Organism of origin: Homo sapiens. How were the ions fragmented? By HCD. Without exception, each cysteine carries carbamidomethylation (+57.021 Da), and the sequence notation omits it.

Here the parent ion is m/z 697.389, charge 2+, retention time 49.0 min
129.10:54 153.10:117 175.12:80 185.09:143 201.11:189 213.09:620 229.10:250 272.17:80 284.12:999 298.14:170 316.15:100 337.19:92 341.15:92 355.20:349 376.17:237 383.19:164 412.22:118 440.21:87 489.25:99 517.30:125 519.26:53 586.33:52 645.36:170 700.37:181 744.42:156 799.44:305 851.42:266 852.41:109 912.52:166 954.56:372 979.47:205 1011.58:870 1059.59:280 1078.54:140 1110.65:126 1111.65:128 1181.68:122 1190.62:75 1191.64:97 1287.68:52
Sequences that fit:
* PDAVGPIVQLQEK, probability 99%
Modifications: none
Formula: C62H104N16O20
Matched intensity: 55%
Cleavages seen: 7 of 12
Protein: KH domain-containing RNA-binding protein QKI (QKI, Q96PU8)
Location: 73-85
Species: Homo sapiens
Measured neutral mass: 1392.763 Da
Order not fixed by the main ion series: P1-D2, P6-I7, L10-K13
Fragment ions:
  284.12 b3
  1011.58 y9
  213.09 b2
  954.56 y8
  355.20 a4
  645.36 y5
  383.19 b4
  744.42 y6
  185.09 a2
  1110.65 y10
  517.30 y4
  1181.68 y11
  412.22 a5
  440.21 b5
  129.10 y1-18